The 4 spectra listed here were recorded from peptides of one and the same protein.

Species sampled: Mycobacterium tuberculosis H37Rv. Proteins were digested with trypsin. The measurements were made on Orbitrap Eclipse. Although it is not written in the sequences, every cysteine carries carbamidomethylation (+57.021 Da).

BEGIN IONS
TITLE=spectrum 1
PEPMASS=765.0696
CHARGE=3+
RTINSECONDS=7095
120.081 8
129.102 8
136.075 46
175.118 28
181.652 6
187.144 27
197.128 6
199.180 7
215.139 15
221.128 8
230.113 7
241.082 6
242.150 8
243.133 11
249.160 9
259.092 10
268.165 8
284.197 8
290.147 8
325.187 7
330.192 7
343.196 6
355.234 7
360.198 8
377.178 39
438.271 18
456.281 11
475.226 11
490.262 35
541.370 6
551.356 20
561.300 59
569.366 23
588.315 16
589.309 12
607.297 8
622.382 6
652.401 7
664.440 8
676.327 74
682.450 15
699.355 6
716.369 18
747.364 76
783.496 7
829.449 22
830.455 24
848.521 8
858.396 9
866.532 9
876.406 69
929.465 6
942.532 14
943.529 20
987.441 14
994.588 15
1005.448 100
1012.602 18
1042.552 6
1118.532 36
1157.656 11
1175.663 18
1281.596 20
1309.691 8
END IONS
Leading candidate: LGIATLLTTQYLEEADALSDR 99%
Assignments:
1005.448: y9
747.364: y7
676.327: y6
876.406: y8
561.300: y5
136.075: immonium Y
377.178: y3
1118.532: y10
490.262: y4
175.118: y1
187.144: internal TL-CO
569.366: b6
551.356: b6-H2O
1281.596: y11
1012.602: b10
438.271: b5-H2O
1175.663: b11
994.588: b10-H2O
215.139: internal TL
682.450: b7
987.441: y9-H2O
1157.656: b11-H2O
243.133: internal LE
456.281: b5
259.092: internal EE
858.396: y8-H2O
866.532: b9-H2O
664.440: b7-H2O
284.197: b3
242.150: internal GIA
290.147: y2
355.234: b4
783.496: b8
230.113: internal TQ
343.196: internal GIAT
541.370: a6
241.082: internal EE-H2O
197.128: internal TL-H2O

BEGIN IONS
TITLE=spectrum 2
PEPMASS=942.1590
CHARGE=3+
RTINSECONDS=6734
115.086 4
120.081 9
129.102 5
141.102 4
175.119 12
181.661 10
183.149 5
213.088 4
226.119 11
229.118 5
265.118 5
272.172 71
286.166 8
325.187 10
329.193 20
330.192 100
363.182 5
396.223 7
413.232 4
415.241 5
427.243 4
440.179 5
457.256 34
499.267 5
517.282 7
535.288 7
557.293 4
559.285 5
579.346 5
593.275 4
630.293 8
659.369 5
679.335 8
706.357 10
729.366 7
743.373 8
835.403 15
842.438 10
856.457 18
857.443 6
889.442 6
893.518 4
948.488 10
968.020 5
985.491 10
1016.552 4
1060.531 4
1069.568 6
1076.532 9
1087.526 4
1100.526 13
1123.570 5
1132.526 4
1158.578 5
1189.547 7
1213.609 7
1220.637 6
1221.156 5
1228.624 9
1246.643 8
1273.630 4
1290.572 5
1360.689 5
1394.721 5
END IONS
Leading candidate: IDIACGLVVQPQVAFLDEPTTGLDPR 99%
Assignments:
272.172: y2
856.457: y8
1100.526: y10
175.119: y1
985.491: y9
842.438: b8
325.187: internal VQP
120.081: immonium F
630.293: b6
743.373: b7
396.223: internal PQVA
1213.609: y11
1069.568: b10
229.118: b2
1360.689: y12
413.232: b4

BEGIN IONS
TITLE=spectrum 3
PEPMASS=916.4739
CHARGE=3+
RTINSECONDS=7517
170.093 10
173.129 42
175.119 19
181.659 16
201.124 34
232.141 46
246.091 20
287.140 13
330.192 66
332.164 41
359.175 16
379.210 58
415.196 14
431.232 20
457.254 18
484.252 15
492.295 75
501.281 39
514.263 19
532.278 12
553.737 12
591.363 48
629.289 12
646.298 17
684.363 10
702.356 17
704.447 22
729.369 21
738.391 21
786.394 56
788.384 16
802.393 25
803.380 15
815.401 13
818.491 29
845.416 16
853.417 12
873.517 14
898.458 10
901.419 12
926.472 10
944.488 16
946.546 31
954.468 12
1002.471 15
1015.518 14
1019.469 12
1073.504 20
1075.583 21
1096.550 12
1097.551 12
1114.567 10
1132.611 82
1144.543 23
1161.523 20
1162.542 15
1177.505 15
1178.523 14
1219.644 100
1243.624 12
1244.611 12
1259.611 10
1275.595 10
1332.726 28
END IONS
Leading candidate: SIMVTGQQVAVDDALSGEQNLVLFGR 99%
Assignments:
1219.644: y11
1132.611: y10
492.295: y4
379.210: y3
591.363: y5
232.141: y2
173.129: a2
332.164: b3
201.124: b2
946.546: y8
818.491: y7
1332.726: y12
704.447: y6
1075.583: y9
431.232: b4
175.119: y1
944.488: b9
845.416: b8
415.196: internal TGQQ
1015.518: b10
532.278: b5
926.472: b9-H2O
Likely interfering peptide: NMITGAAQM[Oxidation]DGAILVVAATDGPMPQTR (3+), giving b2 246.091, b3 359.175, y4 501.281, y6 729.369, y7 786.394, y8 901.419, y9 1002.471, y10 1073.504, y11 1144.543, b12 1177.505

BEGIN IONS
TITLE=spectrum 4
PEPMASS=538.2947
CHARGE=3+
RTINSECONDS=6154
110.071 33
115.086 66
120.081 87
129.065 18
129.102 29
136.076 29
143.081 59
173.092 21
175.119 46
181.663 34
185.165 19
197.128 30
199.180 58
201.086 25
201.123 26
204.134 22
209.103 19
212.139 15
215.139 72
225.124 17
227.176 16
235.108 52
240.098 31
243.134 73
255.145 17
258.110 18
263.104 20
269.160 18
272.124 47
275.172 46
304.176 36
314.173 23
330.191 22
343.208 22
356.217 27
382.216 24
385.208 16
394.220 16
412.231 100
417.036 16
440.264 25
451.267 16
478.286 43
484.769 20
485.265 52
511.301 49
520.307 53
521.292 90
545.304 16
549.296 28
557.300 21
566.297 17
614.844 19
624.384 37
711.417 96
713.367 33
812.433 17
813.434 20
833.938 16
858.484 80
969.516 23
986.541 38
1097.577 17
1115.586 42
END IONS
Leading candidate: AAELLEQFSLVHAGK 99%
Assignments:
412.231: y4
711.417: y7
120.081: immonium F
858.484: y8
243.134: internal EL
215.139: internal EL-CO
115.086: a2
143.081: b2
199.180: internal LL-CO
485.265: y9-NH3++
235.108: internal FS
511.301: y5
272.124: b3
275.172: y3
1115.586: y10
986.541: y9
624.384: y6
110.071: immonium H
240.098: internal EQ-H2O
129.102: y1-H2O
549.296: y10-H2O++
356.217: internal ELL
201.123: internal SL
201.086: internal AE
314.173: internal AEL
969.516: y9-NH3
204.134: y2
173.092: internal AE-CO
484.769: y9-H2O++
209.103: internal HA
614.844: y11++
129.065: internal AG
258.110: internal EQ
1097.577: y10-H2O
225.124: internal EL-H2O
385.208: b4
227.176: internal LL
394.220: y4-H2O

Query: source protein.
Doxorubicin resistance ATP-binding protein DrrA (drrA, P9WQL9).

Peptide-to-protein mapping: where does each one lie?
SIMVTGQQVAVDDALSGEQNLVLFGR (83-108), AAELLEQFSLVHAGK (121-135), IDIACGLVVQPQVAFLDEPTTGLDPR (149-174), LGIATLLTTQYLEEADALSDR (189-209).

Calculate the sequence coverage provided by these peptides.
Of 331 residues, they cover 88 (27%).